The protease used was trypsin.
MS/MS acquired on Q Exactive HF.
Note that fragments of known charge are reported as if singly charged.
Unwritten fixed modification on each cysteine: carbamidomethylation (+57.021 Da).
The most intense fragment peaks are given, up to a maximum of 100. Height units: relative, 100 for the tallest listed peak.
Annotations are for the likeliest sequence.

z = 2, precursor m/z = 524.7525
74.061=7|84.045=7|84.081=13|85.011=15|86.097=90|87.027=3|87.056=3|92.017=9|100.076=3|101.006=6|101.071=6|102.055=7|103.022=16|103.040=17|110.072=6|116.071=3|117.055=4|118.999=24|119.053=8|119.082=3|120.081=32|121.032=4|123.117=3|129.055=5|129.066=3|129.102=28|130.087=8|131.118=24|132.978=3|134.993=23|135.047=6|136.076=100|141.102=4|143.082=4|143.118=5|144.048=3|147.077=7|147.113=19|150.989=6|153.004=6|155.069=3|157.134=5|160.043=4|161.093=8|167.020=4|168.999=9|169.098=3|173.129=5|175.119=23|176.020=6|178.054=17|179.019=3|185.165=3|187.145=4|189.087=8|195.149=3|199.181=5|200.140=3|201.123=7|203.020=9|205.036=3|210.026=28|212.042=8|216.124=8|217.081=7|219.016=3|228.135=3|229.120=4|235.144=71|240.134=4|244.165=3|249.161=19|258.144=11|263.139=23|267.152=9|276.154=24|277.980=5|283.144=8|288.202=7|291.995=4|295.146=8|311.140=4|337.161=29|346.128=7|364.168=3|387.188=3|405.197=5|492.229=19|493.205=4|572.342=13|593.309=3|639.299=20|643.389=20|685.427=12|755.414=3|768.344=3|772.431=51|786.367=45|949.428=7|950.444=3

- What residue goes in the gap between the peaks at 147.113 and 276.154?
  Measured gap 129.041 versus residue mass 129.043: a match to glutamate (E).

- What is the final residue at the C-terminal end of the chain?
  Lysine, i.e. K.

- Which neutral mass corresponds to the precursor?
  A neutral mass of 1047.490 Da follows from (m/z − 1.00728) × 2.

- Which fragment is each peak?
  y1 at 147.113; y2 at 276.154; y3 at 405.197; y4 at 492.229; y5 at 639.299; y6 at 786.367; y7 at 949.428; b2 at 263.139; y1-H2O at 129.102; y1-NH3 at 130.087; y2-H2O at 258.144; y3-H2O at 387.188; a2 at 235.144; Imm-E-H2O at 84.045; Imm-K-NH3 at 84.081; Imm-E at 102.055; Imm-F at 120.081; Imm-Y at 136.076

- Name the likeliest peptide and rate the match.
  - VYFFSEEK: 0.99

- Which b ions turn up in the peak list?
  b2.

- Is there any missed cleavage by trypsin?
  No, none.